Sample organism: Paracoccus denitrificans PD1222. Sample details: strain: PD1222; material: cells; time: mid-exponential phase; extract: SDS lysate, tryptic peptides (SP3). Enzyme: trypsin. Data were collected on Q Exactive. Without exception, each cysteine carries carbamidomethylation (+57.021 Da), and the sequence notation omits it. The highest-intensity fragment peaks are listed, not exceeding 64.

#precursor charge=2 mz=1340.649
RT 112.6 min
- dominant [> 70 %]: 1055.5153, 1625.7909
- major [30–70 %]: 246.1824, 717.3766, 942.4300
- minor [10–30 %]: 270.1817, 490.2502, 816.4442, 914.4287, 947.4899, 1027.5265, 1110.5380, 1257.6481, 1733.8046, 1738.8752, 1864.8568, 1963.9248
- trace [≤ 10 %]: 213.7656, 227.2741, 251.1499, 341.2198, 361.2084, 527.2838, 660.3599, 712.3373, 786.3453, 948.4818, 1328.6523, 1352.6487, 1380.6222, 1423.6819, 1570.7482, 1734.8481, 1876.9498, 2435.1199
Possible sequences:
- AVVAGEYDHLPEAAFYMVGGIEDVK | 99%
Molecular formula: C122H182N28O38S; Share of listed intensity explained: 88%; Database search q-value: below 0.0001; Protein's organism: Paracoccus denitrificans; Neutral mass: 2679.283 Da; Residues the ladder does not order: A1-V3, G5-E6, Y7-H9, P11-A13, G20-I21, V24-K25
Ion assignments: [(246.1824, "y2"), (361.2084, "y3"), (490.2502, "y4"), (660.3599, "y6"), (717.3766, "y7"), (816.4442, "y8"), (947.4899, "y9"), (1110.5380, "y10"), (1328.6523, "y12"), (1625.7909, "y15"), (1738.8752, "y16"), (270.1817, "b3"), (341.2198, "b4"), (527.2838, "b6"), (942.4300, "b9"), (1055.5153, "b10"), (1352.6487, "b13"), (1423.6819, "b14"), (712.3373, "b14^2+"), (1570.7482, "b15"), (1733.8046, "b16"), (1864.8568, "b17"), (1963.9248, "b18"), (2435.1199, "b23"), (1027.5265, "a10"), (251.1499, "HL internal")]